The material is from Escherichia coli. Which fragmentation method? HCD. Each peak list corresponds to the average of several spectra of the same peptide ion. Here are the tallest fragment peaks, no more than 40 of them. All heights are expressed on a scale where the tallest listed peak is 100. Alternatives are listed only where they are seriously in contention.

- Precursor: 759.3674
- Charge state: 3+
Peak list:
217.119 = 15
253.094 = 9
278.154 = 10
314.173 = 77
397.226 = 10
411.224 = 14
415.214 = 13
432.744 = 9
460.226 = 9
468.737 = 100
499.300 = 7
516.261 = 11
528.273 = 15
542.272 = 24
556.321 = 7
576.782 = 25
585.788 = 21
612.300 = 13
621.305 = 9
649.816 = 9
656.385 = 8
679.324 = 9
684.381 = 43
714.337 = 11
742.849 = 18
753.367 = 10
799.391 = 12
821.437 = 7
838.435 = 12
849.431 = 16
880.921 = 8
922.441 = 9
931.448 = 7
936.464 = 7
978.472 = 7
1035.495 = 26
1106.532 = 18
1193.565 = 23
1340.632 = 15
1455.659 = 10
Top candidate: RQTLGQHDFSAGEGLYTHMK
Probability correct: 99%
Species: Escherichia coli
Order not shown by the fragments: R1-L4, M19-K20
Fragment matches: int(HD) at 253.094; y2 at 278.154; b7^2 at 411.224; y3 at 415.214; b8-NH3^2 at 460.226; b8^2 at 468.737; b4 at 499.300; y4 at 516.261; b9^2 at 542.272; b5 at 556.321; b10-H2O^2 at 576.782; b10^2 at 585.788; b11-H2O^2 at 612.300; b11^2 at 621.305; b12^2 at 649.816; a6 at 656.385; y5 at 679.324; b6 at 684.381; b13^2 at 714.337; b14^2 at 742.849; precursor-H2O^3 at 753.367; b15^2 at 799.391; b7 at 821.437; y7 at 849.431; b16^2 at 880.921; b17-H2O^2 at 922.441; b17^2 at 931.448; b8 at 936.464; y8 at 978.472; y9 at 1035.495; y10 at 1106.532; y11 at 1193.565; y12 at 1340.632; y13 at 1455.659